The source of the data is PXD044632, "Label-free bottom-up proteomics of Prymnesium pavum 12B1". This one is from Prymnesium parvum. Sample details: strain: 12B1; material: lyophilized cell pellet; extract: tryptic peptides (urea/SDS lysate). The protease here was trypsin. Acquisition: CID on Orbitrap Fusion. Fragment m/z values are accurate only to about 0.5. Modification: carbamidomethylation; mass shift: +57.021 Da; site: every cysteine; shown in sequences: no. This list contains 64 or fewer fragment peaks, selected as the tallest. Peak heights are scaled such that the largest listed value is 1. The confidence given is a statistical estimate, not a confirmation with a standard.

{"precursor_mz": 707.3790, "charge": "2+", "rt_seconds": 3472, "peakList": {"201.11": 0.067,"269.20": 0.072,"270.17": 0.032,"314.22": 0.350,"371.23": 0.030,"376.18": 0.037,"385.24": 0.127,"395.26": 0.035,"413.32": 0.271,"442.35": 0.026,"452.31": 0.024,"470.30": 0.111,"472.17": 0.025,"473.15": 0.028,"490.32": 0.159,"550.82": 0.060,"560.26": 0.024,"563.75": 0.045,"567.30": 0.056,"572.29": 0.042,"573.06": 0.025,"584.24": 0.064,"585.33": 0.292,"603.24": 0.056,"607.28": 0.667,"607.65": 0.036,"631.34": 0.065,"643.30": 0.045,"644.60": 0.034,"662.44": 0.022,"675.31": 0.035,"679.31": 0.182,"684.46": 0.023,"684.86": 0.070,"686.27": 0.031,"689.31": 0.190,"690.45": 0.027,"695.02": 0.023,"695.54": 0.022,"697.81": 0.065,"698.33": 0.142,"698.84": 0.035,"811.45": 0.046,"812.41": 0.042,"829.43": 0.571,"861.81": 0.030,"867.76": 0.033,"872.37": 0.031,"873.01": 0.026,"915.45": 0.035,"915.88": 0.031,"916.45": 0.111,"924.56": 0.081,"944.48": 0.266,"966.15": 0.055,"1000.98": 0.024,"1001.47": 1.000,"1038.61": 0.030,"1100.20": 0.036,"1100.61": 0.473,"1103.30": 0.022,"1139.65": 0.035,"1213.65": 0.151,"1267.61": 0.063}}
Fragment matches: b2 201.11; b3 314.22; y3 376.18; a4 385.24; b4-H2O 395.26; b4 413.32; a5 442.35; b5-H2O 452.31; b5 470.30; y4-H2O 472.17; y4 490.32; y10^2+ 550.82; b6-H2O 567.30; b6 585.33; y5 603.24; y11^2+ 607.28; p-H2O^2+ 698.33; y7 829.43; b9 924.56; y8 944.48; y9 1001.47; b10 1038.61; y10 1100.61; b11 1139.65; y11 1213.65; b12 1267.61
ID: TVIVGDPEINTQK (confidence 0.99)
Molecular formula: C61H104N16O22; Calculated monoisotopic mass: 1412.7511 Da; Protein: Nuclear migration protein nudC (AB1Y20_006413, A0AB34J353); Residues: 240-252; Protein's organism: Prymnesium parvum; Observed mass: 1412.743 Da; Order taken from the database: T1-V2, P7-E8